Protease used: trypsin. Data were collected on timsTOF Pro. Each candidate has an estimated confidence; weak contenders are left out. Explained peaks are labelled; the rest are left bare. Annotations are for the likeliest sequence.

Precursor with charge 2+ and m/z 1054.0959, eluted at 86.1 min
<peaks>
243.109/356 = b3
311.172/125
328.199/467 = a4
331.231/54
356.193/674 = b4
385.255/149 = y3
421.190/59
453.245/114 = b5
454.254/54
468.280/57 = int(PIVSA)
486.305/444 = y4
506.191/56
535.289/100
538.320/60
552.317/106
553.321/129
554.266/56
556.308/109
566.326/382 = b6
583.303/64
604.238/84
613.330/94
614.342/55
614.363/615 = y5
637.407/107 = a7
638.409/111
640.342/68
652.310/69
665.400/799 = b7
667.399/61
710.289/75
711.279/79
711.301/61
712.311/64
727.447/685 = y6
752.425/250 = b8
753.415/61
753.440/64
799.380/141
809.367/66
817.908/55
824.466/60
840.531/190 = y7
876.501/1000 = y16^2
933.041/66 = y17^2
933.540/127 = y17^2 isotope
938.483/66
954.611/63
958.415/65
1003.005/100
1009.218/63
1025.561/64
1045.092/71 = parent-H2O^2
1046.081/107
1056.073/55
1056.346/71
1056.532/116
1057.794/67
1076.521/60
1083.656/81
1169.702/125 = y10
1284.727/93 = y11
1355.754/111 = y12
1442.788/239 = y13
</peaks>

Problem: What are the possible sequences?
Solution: AGNIPIVSADSELLLQTPIR (confidence 0.99)